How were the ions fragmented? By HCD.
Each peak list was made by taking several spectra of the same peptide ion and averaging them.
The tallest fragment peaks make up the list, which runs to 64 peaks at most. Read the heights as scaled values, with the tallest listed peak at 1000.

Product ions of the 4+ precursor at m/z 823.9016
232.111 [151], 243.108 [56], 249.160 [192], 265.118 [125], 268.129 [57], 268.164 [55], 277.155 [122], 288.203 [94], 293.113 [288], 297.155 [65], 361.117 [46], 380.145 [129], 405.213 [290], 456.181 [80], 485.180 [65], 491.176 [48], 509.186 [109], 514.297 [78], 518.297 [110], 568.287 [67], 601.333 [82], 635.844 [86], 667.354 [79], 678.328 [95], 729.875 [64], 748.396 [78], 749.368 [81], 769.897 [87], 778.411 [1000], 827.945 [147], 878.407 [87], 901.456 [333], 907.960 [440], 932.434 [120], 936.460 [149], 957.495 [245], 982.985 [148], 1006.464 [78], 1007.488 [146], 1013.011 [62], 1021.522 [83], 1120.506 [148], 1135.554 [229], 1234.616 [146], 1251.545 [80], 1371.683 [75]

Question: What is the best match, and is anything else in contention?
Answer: {"YLQLC(cam)AEQNMQVC(cam)VPSTPAQVYHMLRR": "99%"}

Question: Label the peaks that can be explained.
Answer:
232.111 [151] unknown, 243.108 [56] int(QN), 249.160 [192] a2, 265.118 [125] unknown, 268.129 [57] unknown, 268.164 [55] unknown, 277.155 [122] b2, 288.203 [94] unknown, 293.113 [288] unknown, 297.155 [65] int(PAQ), 361.117 [46] int(C(cam)AE), 380.145 [129] unknown, 405.213 [290] b3, 456.181 [80] unknown, 485.180 [65] unknown, 491.176 [48] unknown, 509.186 [109] unknown, 514.297 [78] unknown, 518.297 [110] b4, 568.287 [67] unknown, 601.333 [82] unknown, 635.844 [86] y10++, 667.354 [79] unknown, 678.328 [95] b5, 729.875 [64] unknown, 748.396 [78] unknown, 749.368 [81] b6, 769.897 [87] y13-NH3++, 778.411 [1000] y13++, 827.945 [147] y14++, 878.407 [87] b7, 901.456 [333] unknown, 907.960 [440] y15++, 932.434 [120] unknown, 936.460 [149] unknown, 957.495 [245] y16++, 982.985 [148] unknown, 1006.464 [78] b8, 1007.488 [146] unknown, 1013.011 [62] y17-NH3++, 1021.522 [83] y17++, 1120.506 [148] b9, 1135.554 [229] y19-NH3++, 1234.616 [146] unknown, 1251.545 [80] b10, 1371.683 [75] unknown

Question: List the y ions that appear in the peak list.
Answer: y10, y13, y14, y15, y16 and y17.

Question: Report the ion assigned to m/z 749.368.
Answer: The ion at m/z 749.368 is b6, corresponding to the first 6 residues (YLQLCA), charge 1+.

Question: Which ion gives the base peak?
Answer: m/z 778.411 is identified as y13++, representing the last 13 residues (PSTPAQVYHMLRR), charge 2+.

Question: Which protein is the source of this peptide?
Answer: 2-oxoglutarate dehydrogenase E1 component (sucA, P0AFG3), residues 737 to 763.